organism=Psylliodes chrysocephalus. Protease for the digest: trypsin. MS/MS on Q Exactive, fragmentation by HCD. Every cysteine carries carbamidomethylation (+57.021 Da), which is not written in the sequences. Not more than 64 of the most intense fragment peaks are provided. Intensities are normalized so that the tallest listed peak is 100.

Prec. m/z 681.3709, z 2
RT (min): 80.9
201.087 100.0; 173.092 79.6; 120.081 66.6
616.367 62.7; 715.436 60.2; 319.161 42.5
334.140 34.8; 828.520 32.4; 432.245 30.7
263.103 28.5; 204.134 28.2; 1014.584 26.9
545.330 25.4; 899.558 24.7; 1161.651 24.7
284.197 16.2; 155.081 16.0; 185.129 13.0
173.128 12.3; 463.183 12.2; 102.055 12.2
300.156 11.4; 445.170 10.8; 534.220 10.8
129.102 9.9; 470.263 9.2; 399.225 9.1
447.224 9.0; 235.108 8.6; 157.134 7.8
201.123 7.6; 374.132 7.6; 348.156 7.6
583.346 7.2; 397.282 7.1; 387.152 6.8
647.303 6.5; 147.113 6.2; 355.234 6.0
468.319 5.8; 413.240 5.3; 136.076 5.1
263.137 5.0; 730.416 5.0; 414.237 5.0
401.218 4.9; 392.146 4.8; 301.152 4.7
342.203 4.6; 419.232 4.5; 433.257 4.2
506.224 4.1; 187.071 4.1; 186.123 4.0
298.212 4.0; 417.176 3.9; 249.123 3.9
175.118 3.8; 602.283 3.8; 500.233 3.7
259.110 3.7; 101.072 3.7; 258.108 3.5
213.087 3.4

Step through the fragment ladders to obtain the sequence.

The precursor at m/z 681.3709 with charge 2+ has a neutral mass of 1360.727 Da.

In the y series, reading runs from the C-terminus and begins at water plus a proton (19.018):
y1 147.113: +128.095 = K
y2 204.134: +57.021 = G
y3 319.161: +115.027 = D
y4 432.245: +113.084 = L/I
y5 545.330: +113.085 = L/I
y6 616.367: +71.037 = A
y7 715.436: +99.069 = V
y8 828.520: +113.084 = L/I
y9 899.558: +71.038 = A
y10 1014.584: +115.026 = D
y11 1161.651: +147.067 = F
Whole peptide (MH+) minus the last y ion: 200.08 = a gap that fits A + E (order open)

b ladder from the N-terminus, baseline proton = 1.007:
b2 201.087: +200.080 = a gap that fits A + E (order open)
b3 348.156: +147.069 = F
b4 463.183: +115.027 = D
b5 534.220: +71.037 = A
b6 647.303: +113.083 = L/I

Sequence with mass gaps: (200.080 Da)FDALVALLDGK. L stands for leucine or isoleucine, which have the same mass.

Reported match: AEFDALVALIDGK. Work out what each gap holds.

AE weighs 200.080, for the gap of 200.080.
The whole peptide comes to 1360.724 Da, against 1360.727 measured.

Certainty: 99%
Fragment matches: {"b2": 201.087, "a2": 173.092, "immonium F": 120.081, "y6": 616.367, "y7": 715.436, "y3": 319.161, "int FDA": 334.140, "y8": 828.520, "y4": 432.245, "int FD": 263.103, "y2": 204.134, "y10": 1014.584, "y5": 545.330, "y9": 899.558, "y11": 1161.651, "int ALV": 284.197, "int AL": 185.129, "b4": 463.183, "immonium E": 102.055, "int DAL": 300.156, "b4-18": 445.170, "b5": 534.220, "y1-18": 129.102, "int DALV": 399.225, "int FDAL": 447.224, "int FD-28": 235.108, "int AL-28": 157.134, "int EFD-18": 374.132, "b3": 348.156, "int LVAL": 397.282, "b6": 647.303, "y1": 147.113, "int ALVA": 355.234, "int ALID": 413.240, "y4-18": 414.237, "int EFD": 392.146, "y3-18": 301.152, "int LID": 342.203, "a5": 506.224, "int DA": 187.071, "y2-18": 186.123, "int ALI": 298.212}